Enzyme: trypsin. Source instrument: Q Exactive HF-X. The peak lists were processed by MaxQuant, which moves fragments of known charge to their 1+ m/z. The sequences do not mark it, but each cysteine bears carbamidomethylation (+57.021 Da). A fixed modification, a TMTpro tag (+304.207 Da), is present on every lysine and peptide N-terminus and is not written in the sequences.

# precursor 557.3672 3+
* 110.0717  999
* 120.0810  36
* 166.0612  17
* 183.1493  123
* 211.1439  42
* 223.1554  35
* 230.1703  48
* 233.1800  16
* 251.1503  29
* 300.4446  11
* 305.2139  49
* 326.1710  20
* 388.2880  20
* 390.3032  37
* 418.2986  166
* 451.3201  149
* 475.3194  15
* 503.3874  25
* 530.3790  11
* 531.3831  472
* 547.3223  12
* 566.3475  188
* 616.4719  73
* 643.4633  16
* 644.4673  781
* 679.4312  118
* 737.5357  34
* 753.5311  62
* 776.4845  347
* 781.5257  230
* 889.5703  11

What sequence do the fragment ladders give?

Precursor (3+) at m/z 557.3672: neutral mass 1669.080 Da.

Take water plus a proton (19.018) as the start and read the y series from the C-terminus:
y1 451.3201: +432.3023 = K(+304.21)
y2 566.3475: +115.0274 = D
y3 679.4312: +113.0837 = L/I
y4 776.4845: +97.0533 = P
y5 889.5703: +113.0858 = L/I
How far from the last y ion to MH+? 780.52 = a gap (residues unknown)

With a proton (1.007) as the starting point, the b ladder from the N-terminus reads:
b1 418.2986: +417.2913 = L/I with the terminal +304.21
b2 531.3831: +113.0845 = L/I
b3 644.4673: +113.0842 = L/I
b4 781.5257: +137.0584 = H

Calculated mass 1669.079 Da; matched peptide LLIHLPLDK. The mass differences alone cannot distinguish L from I.

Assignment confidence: secure
Labelled peaks:
- H immonium, 110.0717
- internal-LP-CO, 183.1493
- internal-LP, 211.1439
- internal-IH-CO, 223.1554
- internal-IH, 251.1503
- tag ion, 305.2139
- internal-PLD, 326.1710
- a1+, 390.3032
- b1+, 418.2986
- y1+, 451.3201
- a2+, 503.3874
- b2+, 531.3831
- y2+, 566.3475
- a3+, 616.4719
- b3+, 644.4673
- y3+, 679.4312
- a4+, 753.5311
- y4+, 776.4845
- b4+, 781.5257
- y5+, 889.5703